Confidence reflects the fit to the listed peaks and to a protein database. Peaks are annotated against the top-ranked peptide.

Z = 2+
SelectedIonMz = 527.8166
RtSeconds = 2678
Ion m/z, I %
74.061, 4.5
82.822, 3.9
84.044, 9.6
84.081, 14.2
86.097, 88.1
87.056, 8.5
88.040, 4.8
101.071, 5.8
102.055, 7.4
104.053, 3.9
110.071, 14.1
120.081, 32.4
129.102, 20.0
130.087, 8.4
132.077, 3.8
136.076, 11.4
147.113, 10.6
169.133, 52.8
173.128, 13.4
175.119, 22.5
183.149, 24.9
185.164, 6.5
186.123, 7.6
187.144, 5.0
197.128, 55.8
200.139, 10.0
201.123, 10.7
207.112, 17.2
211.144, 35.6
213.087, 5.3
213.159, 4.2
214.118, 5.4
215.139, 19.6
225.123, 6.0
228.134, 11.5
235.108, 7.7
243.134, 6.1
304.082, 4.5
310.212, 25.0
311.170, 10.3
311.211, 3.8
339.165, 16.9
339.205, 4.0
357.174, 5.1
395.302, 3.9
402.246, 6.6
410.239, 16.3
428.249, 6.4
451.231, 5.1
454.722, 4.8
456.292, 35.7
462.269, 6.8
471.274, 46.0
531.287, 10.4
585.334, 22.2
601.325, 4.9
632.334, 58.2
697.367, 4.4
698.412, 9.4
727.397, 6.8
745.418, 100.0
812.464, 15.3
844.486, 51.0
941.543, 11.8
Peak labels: Imm-T (74.061), Imm-E-H2O (84.044), Imm-L/I (86.097), Imm-N (87.056), Imm-E (102.055), int(PV-CO) (169.133), y1 (175.119), a2 (183.149), int(VL-CO) (185.164), int(LT-CO) (187.144), int(PV) (197.128), int(NI-CO) (200.139), b2 (211.144), int(VL) (213.159), int(LT) (215.139), int(NI) (228.134), b3 (310.212), y3 (402.246), y8-H2O^2 (462.269), y8^2 (471.274), y4 (531.287), y5 (632.334), y6 (745.418), y7 (844.486), y8 (941.543)
Plausible peptides:
  LPVLTENIR, probability 99%
Calculated monoisotopic mass: 1053.6182 Da | Error: +0.4 ppm | Explained intensity: 63%
Another precursor seems to contribute: ELNLEPIAR, charge 2, m/z 527.80; its peaks: b2 (243.134), b3 (357.174), y4 (456.292), y5 (585.334), y7 (812.464)

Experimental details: Species of origin: Maribacter sp. MAR_2009_72. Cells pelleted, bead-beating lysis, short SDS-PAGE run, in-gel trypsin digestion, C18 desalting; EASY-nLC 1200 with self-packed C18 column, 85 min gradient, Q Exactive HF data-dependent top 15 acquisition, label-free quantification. The sample: strain: MAR_2009_72 (DSM 29384); material: cells; medium: HaHa_100V with 0.3 g/L casamino acids; treatment: galactose; dose: 2 g/L; time: harvest at OD600 0.25. Proteolysis was carried out with trypsin. Fragmentation: HCD; instrument: Q Exactive HF.